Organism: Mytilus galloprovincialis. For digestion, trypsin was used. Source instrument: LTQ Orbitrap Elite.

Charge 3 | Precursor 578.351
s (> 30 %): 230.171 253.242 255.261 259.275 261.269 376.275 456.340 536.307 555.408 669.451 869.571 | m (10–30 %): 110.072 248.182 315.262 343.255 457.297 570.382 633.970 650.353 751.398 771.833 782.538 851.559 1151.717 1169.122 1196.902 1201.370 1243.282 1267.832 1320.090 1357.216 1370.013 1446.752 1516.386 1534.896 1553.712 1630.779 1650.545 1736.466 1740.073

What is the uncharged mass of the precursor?
Result 1732.031 Da; calc: (m/z − 1.00728) × 3.

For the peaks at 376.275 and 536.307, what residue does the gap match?
The observed gap, 160.032, agrees with the residue mass of cysteine (C) with carbamidomethylation, 160.031.

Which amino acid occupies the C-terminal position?
Lysine, i.e. K.

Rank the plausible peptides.
[+229.1629]-ILVLGGVTTNC[+57.0215]K[+229.1629], 99%

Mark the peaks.
456.340 -> b2; 555.408 -> b3; 230.171 -> whole tag; 536.307 -> y2; 376.275 -> y1; 782.538 -> b6; 343.255 -> b1; 751.398 -> y4; 650.353 -> y3; 315.262 -> a1

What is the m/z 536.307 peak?
The peak at m/z 536.307 is y2: the last 2 residues (CK), charge 1+.

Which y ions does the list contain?
y1, y2, y3 and y4.